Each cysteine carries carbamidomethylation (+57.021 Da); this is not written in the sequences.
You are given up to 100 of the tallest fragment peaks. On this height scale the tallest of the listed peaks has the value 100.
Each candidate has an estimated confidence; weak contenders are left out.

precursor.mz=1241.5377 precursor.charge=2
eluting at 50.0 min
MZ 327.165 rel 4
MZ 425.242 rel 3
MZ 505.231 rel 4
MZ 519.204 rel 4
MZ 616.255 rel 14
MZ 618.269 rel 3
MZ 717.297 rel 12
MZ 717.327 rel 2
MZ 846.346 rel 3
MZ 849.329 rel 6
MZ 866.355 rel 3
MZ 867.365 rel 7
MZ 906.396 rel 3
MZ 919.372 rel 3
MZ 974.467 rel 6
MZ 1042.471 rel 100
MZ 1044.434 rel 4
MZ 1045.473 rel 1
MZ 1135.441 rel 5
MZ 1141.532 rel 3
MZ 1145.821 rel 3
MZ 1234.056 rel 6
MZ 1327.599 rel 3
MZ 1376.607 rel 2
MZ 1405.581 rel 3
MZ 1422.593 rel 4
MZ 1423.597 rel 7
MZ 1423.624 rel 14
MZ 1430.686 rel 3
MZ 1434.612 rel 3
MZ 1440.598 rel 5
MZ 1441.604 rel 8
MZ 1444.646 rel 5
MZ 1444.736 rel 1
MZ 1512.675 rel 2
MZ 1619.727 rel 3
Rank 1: ASYVDDSQADSTTVPVETPQDEQ
Chance of being right: 0.90
Modifications: none
Molecular formula: C102H156N26O46
Theoretical neutral mass: 2481.0667 Da
Mass error: -2.4 ppm
Matched intensity: 71%
Cleavages seen: 8 of 22
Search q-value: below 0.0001
From protein: PASTA domain-containing protein (SAMN05444388_10429, A0A1M5M3Z6)
Organism: Flavobacterium johnsoniae
Assignments: 327.165 int TPQ, 425.242 int VPVE, 519.204 y4, 616.255 y5, 717.297 y6, 846.346 y7, 849.329 b8-NH3, 866.355 b8, 919.372 b9-H2O, 1042.471 y9, 1141.532 y10, 1422.593 b14-H2O, 1423.597 b14-NH3, 1430.686 y13, 1440.598 b14, 1441.604 b14 iso1, 1619.727 b16-NH3

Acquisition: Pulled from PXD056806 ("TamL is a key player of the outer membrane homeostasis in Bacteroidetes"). The sample was taken from Flavobacterium johnsoniae. Recorded for this sample: medium: CYE medium. For digestion, trypsin was used. Note that the instrument was timsTOF Pro.